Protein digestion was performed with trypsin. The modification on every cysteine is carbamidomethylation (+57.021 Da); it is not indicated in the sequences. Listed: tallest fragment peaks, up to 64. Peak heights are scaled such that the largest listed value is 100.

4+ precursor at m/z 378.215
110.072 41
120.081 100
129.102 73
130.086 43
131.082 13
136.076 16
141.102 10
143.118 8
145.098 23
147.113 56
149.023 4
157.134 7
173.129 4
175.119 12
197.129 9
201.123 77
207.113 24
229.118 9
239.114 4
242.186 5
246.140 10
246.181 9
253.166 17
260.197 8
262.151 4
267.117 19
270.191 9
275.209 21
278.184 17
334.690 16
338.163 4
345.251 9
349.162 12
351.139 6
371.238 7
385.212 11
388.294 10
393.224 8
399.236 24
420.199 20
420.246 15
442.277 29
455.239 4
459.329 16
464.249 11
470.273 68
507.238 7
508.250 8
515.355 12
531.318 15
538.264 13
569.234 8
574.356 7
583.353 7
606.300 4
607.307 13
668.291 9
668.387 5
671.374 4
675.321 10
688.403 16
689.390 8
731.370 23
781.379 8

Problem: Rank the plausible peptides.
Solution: LREALSATHGDVIK
Probability: 0.99

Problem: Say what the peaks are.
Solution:
- 147.113: y1
- 260.197: y2
- 531.318: y5
- 334.690: y6++
- 385.212: y7++
- 464.249: y9++
- 270.191: b2
- 399.236: b3
- 470.273: b4
- 583.353: b5
- 129.102: y1-H2O
- 130.086: y1-NH3
- 242.186: y2-H2O
- 455.239: y9-H2O++
- 253.166: b2-NH3
- 371.238: a3
- 442.277: a4
- 110.072: immonium H
Probable co-eluting peptide: APNHAVSFNDAIKK, charge 4, m/z 378.70; its peaks: y2 275.209, y3 388.294, b4 420.199, y4 459.329, y5 574.356, y6 688.403